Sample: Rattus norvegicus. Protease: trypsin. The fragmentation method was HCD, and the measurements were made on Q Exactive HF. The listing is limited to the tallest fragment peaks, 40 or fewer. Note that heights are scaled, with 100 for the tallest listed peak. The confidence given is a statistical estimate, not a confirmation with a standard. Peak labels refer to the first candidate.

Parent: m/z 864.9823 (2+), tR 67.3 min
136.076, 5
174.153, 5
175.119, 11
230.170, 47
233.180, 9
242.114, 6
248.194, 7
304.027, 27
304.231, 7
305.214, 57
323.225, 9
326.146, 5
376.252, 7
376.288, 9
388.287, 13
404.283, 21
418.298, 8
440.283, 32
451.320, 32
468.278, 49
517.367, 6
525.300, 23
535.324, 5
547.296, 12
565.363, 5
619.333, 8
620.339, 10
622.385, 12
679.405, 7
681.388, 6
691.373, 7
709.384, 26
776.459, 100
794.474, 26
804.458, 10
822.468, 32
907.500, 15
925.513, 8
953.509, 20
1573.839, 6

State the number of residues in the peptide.
It has 11 residues.

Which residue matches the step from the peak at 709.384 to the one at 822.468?
Delta = 113.084; match: leucine or isoleucine (L/I) (residue mass 113.084).

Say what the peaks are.
451.32  y1 +K(tmtpro)
565.36  y2 +N
622.39  y3 +G
679.41  y4 +G
776.46  y5 +P
907.50  y6 +M
468.28  b1 +(tmtpro)-Y
525.30  b2 +G
709.38  b4 +PS
822.47  b5 +L
953.51  b6 +M
691.37  b4-H2O
804.46  b5-H2O
440.28  a1
681.39  a4
794.47  a5
925.51  a6
242.11  int GPS
326.15  int PGGN
136.08  imm(Y)
305.21  whole tag

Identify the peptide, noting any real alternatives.
(tmtpro)-YGPSLMPGGNK(tmtpro) [99%]